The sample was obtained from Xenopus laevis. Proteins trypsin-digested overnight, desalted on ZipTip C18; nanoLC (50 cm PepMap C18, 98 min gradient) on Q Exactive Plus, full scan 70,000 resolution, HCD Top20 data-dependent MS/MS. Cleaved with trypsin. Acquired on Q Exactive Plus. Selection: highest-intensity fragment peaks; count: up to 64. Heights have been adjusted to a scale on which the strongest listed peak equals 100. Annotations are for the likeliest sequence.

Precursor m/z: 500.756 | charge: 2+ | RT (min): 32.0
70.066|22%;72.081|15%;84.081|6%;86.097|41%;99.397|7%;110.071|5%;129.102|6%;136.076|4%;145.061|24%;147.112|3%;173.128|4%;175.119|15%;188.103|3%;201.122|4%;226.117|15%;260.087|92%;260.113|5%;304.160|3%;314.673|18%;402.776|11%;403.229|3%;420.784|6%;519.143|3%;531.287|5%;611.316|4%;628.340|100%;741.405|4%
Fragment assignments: 175.119 y(1); 304.160 y(2); 403.229 y(3); 531.287 y(4); 628.340 y(5); 314.673 y(5)++; 145.061 b(2); 260.087 b(3); 611.316 y(5)-NH3; 226.117 PQ internal; 70.066 imm(P); 72.081 imm(V); 86.097 imm(L/I)
Candidate peptides: {"SGDLPQVER": "almost certain"}
Chemical formula: C41H69N13O16 | Theoretical neutral mass: 999.4985 Da | Backbone bonds with an ion: 7 of 8 | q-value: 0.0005 | Organism: Xenopus laevis | Precursor neutral mass: 999.497 Da | Residues the ladder does not order: S1-G2